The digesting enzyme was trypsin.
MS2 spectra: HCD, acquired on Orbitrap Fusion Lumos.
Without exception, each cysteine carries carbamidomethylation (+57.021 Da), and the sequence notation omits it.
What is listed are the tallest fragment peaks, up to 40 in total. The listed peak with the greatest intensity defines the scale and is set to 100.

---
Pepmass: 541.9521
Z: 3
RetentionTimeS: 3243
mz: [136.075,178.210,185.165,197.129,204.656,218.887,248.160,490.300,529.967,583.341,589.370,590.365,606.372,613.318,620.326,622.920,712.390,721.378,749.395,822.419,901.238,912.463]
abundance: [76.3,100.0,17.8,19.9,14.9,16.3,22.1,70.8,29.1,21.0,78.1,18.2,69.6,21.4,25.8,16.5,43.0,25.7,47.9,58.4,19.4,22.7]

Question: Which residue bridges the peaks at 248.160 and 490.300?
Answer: Taking the difference yields 242.140, in agreement with lysine (K) with a diglycine remnant of ubiquitin, residue mass 242.138.

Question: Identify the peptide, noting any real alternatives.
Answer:
* VPTTLAEYCVK(gg)TK (0.98)

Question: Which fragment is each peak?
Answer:
589.370  y4
136.075  imm(Y)
490.300  y3
749.395  y5
712.390  b7
912.463  y6
248.160  y2
613.318  y9^2
583.341  b6
197.129  b2

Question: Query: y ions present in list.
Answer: y2, y3, y4, y5, y6 and y9.